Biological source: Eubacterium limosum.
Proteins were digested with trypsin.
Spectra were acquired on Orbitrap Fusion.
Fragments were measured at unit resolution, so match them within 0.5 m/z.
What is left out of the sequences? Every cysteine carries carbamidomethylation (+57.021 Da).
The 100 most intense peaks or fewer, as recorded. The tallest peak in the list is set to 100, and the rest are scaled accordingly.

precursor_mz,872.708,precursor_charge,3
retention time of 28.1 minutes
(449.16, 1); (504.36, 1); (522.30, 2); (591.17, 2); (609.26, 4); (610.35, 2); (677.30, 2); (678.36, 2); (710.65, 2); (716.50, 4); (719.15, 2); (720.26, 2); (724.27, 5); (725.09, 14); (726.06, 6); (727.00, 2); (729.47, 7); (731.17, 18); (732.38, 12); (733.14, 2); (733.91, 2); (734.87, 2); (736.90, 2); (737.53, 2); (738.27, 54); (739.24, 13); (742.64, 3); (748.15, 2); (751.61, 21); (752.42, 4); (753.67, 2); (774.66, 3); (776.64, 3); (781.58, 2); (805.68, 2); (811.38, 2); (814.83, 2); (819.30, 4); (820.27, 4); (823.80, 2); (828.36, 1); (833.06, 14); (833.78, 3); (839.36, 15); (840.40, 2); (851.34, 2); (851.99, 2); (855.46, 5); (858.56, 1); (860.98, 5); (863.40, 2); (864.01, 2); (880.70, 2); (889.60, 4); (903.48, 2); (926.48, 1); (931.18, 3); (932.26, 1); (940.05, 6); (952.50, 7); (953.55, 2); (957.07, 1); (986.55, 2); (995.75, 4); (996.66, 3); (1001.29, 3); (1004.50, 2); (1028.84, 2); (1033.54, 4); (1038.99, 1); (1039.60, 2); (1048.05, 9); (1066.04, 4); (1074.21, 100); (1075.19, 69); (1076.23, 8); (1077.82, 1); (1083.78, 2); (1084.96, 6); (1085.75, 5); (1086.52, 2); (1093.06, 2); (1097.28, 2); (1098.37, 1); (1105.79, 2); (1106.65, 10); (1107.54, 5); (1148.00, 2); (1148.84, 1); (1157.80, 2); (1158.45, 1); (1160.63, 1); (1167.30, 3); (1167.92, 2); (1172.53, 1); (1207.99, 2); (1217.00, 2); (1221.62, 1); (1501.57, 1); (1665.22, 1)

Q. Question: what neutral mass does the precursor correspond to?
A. 2615.102 Da, found by subtracting 1.00728 from the m/z and multiplying the difference by 3.

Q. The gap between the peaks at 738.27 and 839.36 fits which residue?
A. They sit 101.09 apart, and that matches threonine (T) (residue mass 101.05).

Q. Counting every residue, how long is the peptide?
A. It contains 23 residues.

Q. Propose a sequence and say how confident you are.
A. AIVTTDSDEHDEMGYITESAEM(+15.99)R, 99%

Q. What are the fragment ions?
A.
- 522.30: y4
- 609.26: y5
- 610.35: y5 isotope
- 738.27: y6
- 739.24: y6 isotope
- 751.61: b14^2+
- 774.66: y13^2+
- 823.80: b15-H2O^2+
- 833.06: b15^2+
- 839.36: y7
- 840.40: y7 isotope
- 889.60: b16^2+
- 940.05: b17^2+
- 952.50: y8
- 953.55: y8 isotope
- 1048.05: b19^2+
- 1066.04: y18^2+
- 1074.21: b20-H2O^2+
- 1148.00: b21^2+
- 1167.30: y20^2+

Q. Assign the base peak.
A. The ion b20-H2O^2+ accounts for m/z 1074.21: the first 20 residues (AIVTTDSDEHDEMGYITESA), charge 2+ after loss of water.

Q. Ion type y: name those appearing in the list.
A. y4, y5, y6, y7, y8, y13, y18 and y20.